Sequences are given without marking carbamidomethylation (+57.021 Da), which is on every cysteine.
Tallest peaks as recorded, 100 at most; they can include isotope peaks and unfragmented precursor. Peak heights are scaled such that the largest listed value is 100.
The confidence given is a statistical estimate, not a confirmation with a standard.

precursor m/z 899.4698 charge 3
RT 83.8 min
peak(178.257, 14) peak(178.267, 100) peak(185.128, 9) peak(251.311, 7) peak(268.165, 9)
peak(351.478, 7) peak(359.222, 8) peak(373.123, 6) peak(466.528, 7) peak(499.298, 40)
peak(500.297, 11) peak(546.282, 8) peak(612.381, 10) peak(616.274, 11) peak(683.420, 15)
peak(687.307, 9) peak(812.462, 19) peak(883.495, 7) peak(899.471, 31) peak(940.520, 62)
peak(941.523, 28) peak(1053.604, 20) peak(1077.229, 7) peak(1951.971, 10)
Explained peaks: 499.298 = y5, 612.381 = y6 +L, 683.420 = y7 +A, 812.462 = y8 +E, 883.495 = y9 +A, 940.520 = y10 +G, 1053.604 = y11 +L, 185.128 = b2 +AI, 899.471 = p^3, 268.165 = int. GPI, 500.297 = y5 M+1, 941.523 = y10 M+1
Suggested sequence: AIVFETMEAGEPTGPILGAEALPGGLR - 90%
PTMs: none; Elemental formula: C120H194N30O38S; Share of listed intensity explained: 57%; Cleavages seen: 8 of 26; Protein match: Microtubule associated protein 1A (MAP1A, A0A096NSP2); Residues: 1097-1123; Observed mass: 2695.388 Da; Residues whose order the peaks leave open: A1-I2, V3-I16, P23-R27

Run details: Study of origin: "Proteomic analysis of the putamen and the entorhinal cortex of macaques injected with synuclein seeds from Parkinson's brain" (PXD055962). Recorded for this sample: organism: Papio (baboon). The proteins were cleaved with trypsin. MS instrument: Orbitrap Fusion Lumos | fragmentation: HCD.